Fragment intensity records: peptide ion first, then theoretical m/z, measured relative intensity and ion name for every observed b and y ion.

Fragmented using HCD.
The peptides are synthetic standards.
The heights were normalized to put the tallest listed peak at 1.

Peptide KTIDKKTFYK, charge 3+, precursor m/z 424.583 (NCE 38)
(310.176, 1.00) y2;
(147.113, 0.87) y1;
(558.292, 0.71) y4;
(686.387, 0.55) y5;
(929.509, 0.42) y7;
(457.245, 0.39) y3;
(458.261, 0.26) b4;
(814.482, 0.16) y6;
(230.150, 0.10) b2;
(407.745, 0.10) y6²⁺;
(465.258, 0.10) y7²⁺;
(586.356, 0.10) b5;
(521.800, 0.06) y8²⁺;
(815.499, 0.06) b7;
(408.253, 0.03) b7²⁺

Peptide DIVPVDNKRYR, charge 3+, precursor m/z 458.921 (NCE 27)
(524.288, 1.00) y8²⁺;
(573.823, 0.34) y9²⁺;
(229.118, 0.32) b2;
(368.714, 0.08) y5²⁺;
(475.762, 0.04) y7²⁺;
(328.187, 0.03) b3;
(426.228, 0.02) y6²⁺;
(175.119, 0.01) y1

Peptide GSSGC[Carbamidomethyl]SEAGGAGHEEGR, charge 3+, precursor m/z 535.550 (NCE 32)
(578.753, 1.00) y12²⁺;
(470.715, 0.73) y10²⁺;
(869.386, 0.53) y9;
(435.197, 0.49) y9²⁺;
(687.279, 0.49) y14²⁺;
(940.423, 0.40) y10;
(658.768, 0.33) y13²⁺;
(684.306, 0.31) y6;
(535.237, 0.30) y11²⁺;
(145.061, 0.25) b2;
(730.795, 0.24) y15²⁺;
(490.226, 0.23) y4;
(232.140, 0.22) y2;
(812.365, 0.18) y8;
(406.686, 0.14) y8²⁺;
(342.657, 0.13) y6²⁺;
(361.183, 0.13) y3;
(627.284, 0.12) y5;
(755.343, 0.11) y7;
(314.146, 0.10) y5²⁺;
(1156.498, 0.10) y12;
(378.175, 0.09) y7²⁺;
(1069.466, 0.07) y11;
(175.119, 0.03) y1;
(289.114, 0.02) b4

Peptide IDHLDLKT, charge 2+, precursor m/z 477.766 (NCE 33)
(594.288, 1.00) b5;
(366.177, 0.83) b3;
(479.261, 0.29) b4;
(707.372, 0.25) b6;
(120.066, 0.23) y1;
(421.224, 0.19) y7²⁺;
(363.711, 0.16) y6²⁺;
(248.160, 0.15) y2;
(361.245, 0.10) y3;
(589.356, 0.09) y5;
(726.414, 0.09) y6;
(841.441, 0.09) y7;
(229.118, 0.08) b2;
(476.271, 0.06) y4;
(418.237, 0.03) b7²⁺;
(835.467, 0.02) b7

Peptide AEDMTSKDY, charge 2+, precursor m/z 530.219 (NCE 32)
(201.087, 1.00) b2;
(316.114, 0.83) b3;
(859.350, 0.35) y7;
(613.283, 0.32) y5;
(425.203, 0.30) y3;
(512.235, 0.29) y4;
(182.081, 0.18) y1;
(744.323, 0.14) y6;
(297.108, 0.10) y2;
(878.356, 0.05) b8;
(988.393, 0.04) y8;
(372.665, 0.02) y6²⁺;
(548.202, 0.02) b5;
(447.154, 0.01) b4

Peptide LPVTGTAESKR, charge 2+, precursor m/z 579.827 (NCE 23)
(523.285, 1.00) y10²⁺;
(849.442, 0.39) y8;
(948.511, 0.26) y9;
(748.395, 0.24) y7;
(474.759, 0.19) y9²⁺;
(211.144, 0.18) b2;
(310.213, 0.17) b3;
(411.260, 0.10) b4;
(175.119, 0.07) y1;
(425.225, 0.07) y8²⁺;
(691.373, 0.07) y6;
(590.326, 0.06) y5;
(984.536, 0.05) b10;
(390.246, 0.03) y3;
(468.282, 0.03) b5;
(519.289, 0.03) y4;
(769.409, 0.02) b8;
(1045.564, 0.02) y10;
(569.329, 0.01) b6

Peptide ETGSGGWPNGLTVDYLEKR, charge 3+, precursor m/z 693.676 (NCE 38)
(1023.547, 1.00) y8;
(708.404, 0.95) y5;
(823.431, 0.81) y6;
(303.214, 0.56) y2;
(175.119, 0.51) y1;
(922.499, 0.48) y7;
(1193.652, 0.39) y10;
(702.878, 0.38) y12²⁺;
(1404.748, 0.34) y12;
(824.428, 0.27) y14²⁺;
(1307.695, 0.24) y11;
(545.341, 0.23) y4;
(432.257, 0.19) y3;
(1136.631, 0.13) y9;
(231.098, 0.12) b2;
(597.330, 0.10) y10²⁺;
(654.351, 0.10) y11²⁺;
(512.277, 0.06) y8²⁺;
(354.706, 0.05) y5²⁺;
(412.219, 0.04) y6²⁺;
(288.119, 0.03) b3;
(461.753, 0.03) y7²⁺;
(675.273, 0.03) b7;
(568.819, 0.02) y9²⁺;
(375.151, 0.01) b4;
(489.194, 0.01) b6;
(795.917, 0.01) y13²⁺

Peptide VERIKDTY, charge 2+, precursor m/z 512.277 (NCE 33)
(741.425, 1.00) b6;
(182.081, 0.68) y1;
(421.740, 0.68) b7²⁺;
(626.398, 0.64) b5;
(283.129, 0.49) y2;
(371.216, 0.42) b6²⁺;
(385.219, 0.36) b3;
(924.479, 0.26) y7;
(842.473, 0.19) b7;
(498.303, 0.16) b4;
(795.436, 0.15) y6;
(229.118, 0.13) b2;
(526.251, 0.10) y4;
(398.222, 0.09) y6²⁺;
(462.743, 0.09) y7²⁺;
(313.703, 0.04) b5²⁺;
(639.335, 0.04) y5;
(398.156, 0.02) y3

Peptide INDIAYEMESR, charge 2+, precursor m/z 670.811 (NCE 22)
(885.377, 1.00) y7;
(814.340, 0.57) y6;
(343.161, 0.50) b3;
(1113.488, 0.41) y9;
(228.134, 0.22) b2;
(651.277, 0.22) y5;
(456.245, 0.21) b4;
(998.461, 0.18) y8;
(527.282, 0.13) b5;
(522.234, 0.12) y4;
(1227.531, 0.11) y10;
(262.151, 0.05) y2;
(391.194, 0.05) y3;
(690.346, 0.05) b6;
(614.269, 0.04) y10²⁺;
(819.388, 0.03) b7;
(557.248, 0.02) y9²⁺;
(175.119, 0.01) y1

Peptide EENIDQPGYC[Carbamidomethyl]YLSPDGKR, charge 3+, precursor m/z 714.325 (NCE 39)
(360.235, 1.00) y3;
(659.347, 0.58) y6;
(572.315, 0.49) y5;
(175.119, 0.41) y1;
(772.431, 0.38) y7;
(935.495, 0.34) y8;
(1095.525, 0.28) y9;
(259.092, 0.18) b2;
(1412.663, 0.18) y12;
(706.835, 0.15) y12²⁺;
(475.262, 0.14) y4;
(1315.610, 0.14) y11;
(373.135, 0.13) b3;
(286.661, 0.07) y5²⁺;
(1258.589, 0.07) y10;
(303.214, 0.03) y2;
(330.177, 0.03) y6²⁺;
(729.305, 0.03) b6;
(486.219, 0.02) b4;
(548.266, 0.02) y9²⁺;
(629.798, 0.02) y10²⁺;
(658.309, 0.02) y11²⁺;
(601.246, 0.01) b5

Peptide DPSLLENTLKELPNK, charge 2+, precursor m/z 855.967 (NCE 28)
(798.454, 1.00) y14²⁺;
(358.208, 0.60) y3;
(1353.726, 0.27) b12;
(1185.647, 0.22) y10;
(1298.731, 0.20) y11;
(471.293, 0.18) y4;
(526.287, 0.18) b5;
(1056.605, 0.15) y9;
(300.119, 0.12) b3;
(413.203, 0.12) b4;
(655.330, 0.10) b6;
(728.430, 0.10) y6;
(749.927, 0.10) y13²⁺;
(1240.642, 0.10) b11;
(600.335, 0.08) y5;
(649.869, 0.08) y11²⁺;
(706.411, 0.08) y12²⁺;
(942.562, 0.08) y8;
(213.087, 0.05) b2;
(841.514, 0.05) y7;
(870.420, 0.05) b8;
(983.504, 0.05) b9;
(147.113, 0.02) y1;
(261.156, 0.02) y2;
(1498.848, 0.02) y13

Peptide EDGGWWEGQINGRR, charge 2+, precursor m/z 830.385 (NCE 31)
(708.350, 1.00) y12²⁺;
(765.863, 0.12) y13²⁺;
(175.119, 0.06) y1;
(400.728, 0.06) y7²⁺;
(800.449, 0.05) y7;
(545.199, 0.02) b5;
(558.289, 0.02) y9²⁺;
(651.329, 0.02) y10²⁺;
(679.839, 0.02) y11²⁺;
(731.278, 0.02) b6;
(1485.651, 0.02) b13;
(860.321, 0.01) b7;
(929.491, 0.01) y8;
(1115.570, 0.01) y9

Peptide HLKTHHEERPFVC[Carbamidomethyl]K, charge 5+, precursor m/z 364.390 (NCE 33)
(251.150, 1.00) b2;
(307.143, 0.91) y2;
(147.113, 0.40) y1;
(422.555, 0.35) b10³⁺;
(471.578, 0.35) b11³⁺;
(309.180, 0.24) b5²⁺;
(390.204, 0.20) b9³⁺;
(406.212, 0.20) y3;
(377.709, 0.19) b6²⁺;
(468.242, 0.16) y7²⁺;
(617.352, 0.14) b5;
(446.884, 0.13) y10³⁺;
(532.763, 0.12) y8²⁺;
(553.280, 0.12) y4;
(401.198, 0.11) y9³⁺;
(442.230, 0.11) b7²⁺;
(480.293, 0.10) b4;
(633.329, 0.08) b10²⁺;
(650.333, 0.08) y5;
(325.670, 0.07) y5²⁺;
(379.245, 0.06) b3;
(403.721, 0.06) y6²⁺;
(584.802, 0.06) b9²⁺;
(1064.519, 0.06) y8;
(338.170, 0.05) b8³⁺;
(506.752, 0.05) b8²⁺;
(706.863, 0.05) b11²⁺;
(935.477, 0.05) y7;
(240.650, 0.04) b4²⁺

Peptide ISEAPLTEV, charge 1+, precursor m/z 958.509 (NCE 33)
(558.313, 1.00) y5;
(348.177, 0.35) y3;
(330.166, 0.30) b3;
(498.256, 0.20) b5;
(401.203, 0.19) b4;
(201.123, 0.16) b2;
(629.350, 0.11) y6;
(611.340, 0.08) b6;
(247.129, 0.06) y2;
(461.261, 0.05) y4;
(712.388, 0.03) b7;
(841.430, 0.01) b8